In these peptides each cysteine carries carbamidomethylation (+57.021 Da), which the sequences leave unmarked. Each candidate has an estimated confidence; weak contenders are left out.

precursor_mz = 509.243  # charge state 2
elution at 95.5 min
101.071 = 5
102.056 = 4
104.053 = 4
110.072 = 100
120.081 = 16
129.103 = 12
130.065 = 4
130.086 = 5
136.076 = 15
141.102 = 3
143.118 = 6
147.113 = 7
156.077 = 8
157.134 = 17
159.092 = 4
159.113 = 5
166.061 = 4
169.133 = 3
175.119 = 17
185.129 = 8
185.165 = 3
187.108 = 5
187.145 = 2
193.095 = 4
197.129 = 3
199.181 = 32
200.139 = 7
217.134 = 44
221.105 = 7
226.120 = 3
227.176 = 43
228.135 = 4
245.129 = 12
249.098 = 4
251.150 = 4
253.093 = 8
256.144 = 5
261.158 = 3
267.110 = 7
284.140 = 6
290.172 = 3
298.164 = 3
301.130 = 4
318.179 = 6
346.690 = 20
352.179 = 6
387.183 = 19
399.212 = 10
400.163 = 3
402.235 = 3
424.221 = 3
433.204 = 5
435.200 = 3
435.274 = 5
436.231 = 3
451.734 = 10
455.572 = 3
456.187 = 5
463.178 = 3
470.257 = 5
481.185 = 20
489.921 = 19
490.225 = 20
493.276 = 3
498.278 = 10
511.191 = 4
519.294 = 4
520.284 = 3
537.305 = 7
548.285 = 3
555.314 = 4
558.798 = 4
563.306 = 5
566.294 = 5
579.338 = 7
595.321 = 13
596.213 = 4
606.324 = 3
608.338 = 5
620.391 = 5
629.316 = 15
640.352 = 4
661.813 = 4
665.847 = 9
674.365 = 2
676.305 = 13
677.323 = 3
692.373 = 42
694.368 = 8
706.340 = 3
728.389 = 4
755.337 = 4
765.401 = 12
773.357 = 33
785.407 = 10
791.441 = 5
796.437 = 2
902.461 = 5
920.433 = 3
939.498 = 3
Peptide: PFPWGDGNK
Match probability: 0.99
Modifications: none
Chemical formula: C48H64N12O13
Calculated monoisotopic mass: 1016.4716 Da
Intensity explained: 23%
Bonds covered: 8 of 8
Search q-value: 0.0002
From protein: Cytochrome c oxidase subunit (COX6A1, A0A8V0ZC01)
Species: Gallus gallus
Residues whose order the peaks leave open: none
Annotation: 120.081 (imm(F)); 129.103 (y1-18); 130.086 (y1-17); 147.113 (y1); 159.092 (imm(W)); 217.134 (a2); 245.129 (b2); 261.158 (y2); 318.179 (y3); 387.183 (y7^2+); 433.204 (y4); 456.187 (internal PWGD); 490.225 (y5); 676.305 (y6); 773.357 (y7); 920.433 (y8)

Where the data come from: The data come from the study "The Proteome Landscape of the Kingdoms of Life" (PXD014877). The sample: organism: Gallus gallus; fraction: high-pH fraction 7. The digest was prepared with trypsin. The instrument was Q Exactive, and the fragmentation method was HCD.